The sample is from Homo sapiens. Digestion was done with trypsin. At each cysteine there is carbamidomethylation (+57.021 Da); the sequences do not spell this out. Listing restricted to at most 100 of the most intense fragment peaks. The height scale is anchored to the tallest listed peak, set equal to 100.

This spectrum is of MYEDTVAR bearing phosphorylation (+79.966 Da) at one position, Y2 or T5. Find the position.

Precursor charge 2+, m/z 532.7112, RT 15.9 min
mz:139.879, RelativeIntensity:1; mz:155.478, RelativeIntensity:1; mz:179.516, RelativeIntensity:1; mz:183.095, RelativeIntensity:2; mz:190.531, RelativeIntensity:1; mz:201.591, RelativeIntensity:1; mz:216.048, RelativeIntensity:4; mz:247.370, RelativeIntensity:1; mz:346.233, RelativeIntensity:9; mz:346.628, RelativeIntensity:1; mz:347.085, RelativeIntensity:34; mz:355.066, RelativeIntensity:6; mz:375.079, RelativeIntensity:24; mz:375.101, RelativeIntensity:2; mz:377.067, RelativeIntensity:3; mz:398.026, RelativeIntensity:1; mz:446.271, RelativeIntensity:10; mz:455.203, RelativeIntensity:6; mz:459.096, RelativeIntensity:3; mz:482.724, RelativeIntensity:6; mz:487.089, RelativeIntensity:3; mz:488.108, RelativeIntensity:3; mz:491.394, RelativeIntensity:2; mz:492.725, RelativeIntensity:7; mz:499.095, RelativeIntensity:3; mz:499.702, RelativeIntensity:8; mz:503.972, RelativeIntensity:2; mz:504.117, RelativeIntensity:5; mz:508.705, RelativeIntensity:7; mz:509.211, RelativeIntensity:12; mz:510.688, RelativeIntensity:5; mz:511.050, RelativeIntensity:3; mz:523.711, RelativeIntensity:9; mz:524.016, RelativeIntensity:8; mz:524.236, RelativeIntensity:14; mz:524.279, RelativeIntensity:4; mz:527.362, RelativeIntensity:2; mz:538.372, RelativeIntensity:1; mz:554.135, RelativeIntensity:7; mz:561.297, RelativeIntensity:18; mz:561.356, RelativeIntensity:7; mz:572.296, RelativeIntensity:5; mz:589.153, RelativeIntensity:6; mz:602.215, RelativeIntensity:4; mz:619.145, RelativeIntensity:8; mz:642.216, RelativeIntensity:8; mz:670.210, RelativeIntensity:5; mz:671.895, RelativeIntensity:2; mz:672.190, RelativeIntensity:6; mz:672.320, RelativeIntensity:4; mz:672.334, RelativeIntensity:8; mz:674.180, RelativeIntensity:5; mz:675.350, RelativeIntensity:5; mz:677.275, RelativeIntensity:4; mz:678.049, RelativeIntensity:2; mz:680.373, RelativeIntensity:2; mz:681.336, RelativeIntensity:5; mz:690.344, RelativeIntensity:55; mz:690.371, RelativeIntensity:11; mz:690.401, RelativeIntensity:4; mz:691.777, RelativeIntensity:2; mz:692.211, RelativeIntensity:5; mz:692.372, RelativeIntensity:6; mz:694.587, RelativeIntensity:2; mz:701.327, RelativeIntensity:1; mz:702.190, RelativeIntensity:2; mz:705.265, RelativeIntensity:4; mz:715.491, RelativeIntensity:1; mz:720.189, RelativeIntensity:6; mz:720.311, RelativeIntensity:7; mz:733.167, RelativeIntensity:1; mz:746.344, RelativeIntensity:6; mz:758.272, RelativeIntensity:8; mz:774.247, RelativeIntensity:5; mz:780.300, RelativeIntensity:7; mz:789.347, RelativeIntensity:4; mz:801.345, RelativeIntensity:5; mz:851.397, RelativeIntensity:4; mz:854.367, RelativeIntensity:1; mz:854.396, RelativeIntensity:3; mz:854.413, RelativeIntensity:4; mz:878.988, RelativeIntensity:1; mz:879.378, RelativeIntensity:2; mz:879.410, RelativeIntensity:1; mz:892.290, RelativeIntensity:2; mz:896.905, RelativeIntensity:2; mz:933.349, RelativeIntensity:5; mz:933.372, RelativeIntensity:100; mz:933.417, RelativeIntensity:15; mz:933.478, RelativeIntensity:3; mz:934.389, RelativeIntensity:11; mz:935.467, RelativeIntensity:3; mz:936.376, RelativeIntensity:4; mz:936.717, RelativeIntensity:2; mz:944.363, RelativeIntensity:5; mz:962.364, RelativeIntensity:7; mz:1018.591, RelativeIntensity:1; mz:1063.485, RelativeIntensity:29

Ion evidence (b2 at 375.079, y5 at 561.297 and y6 at 690.344) fits Y2, not T5. Site = Y2; peptide = MY(ph)EDTVAR.

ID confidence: 0.99
Fragment ions:
446.271  y4
561.297  y5
690.344  y6
933.372  y7
375.079  b2
504.117  b3
619.145  b4
720.189  b5
672.334  y6-H2O
702.190  b5-H2O
347.085  a2
523.711  p-H2O^2+
488.108  int(Y(ph)ED)
589.153  int(Y(ph)EDT)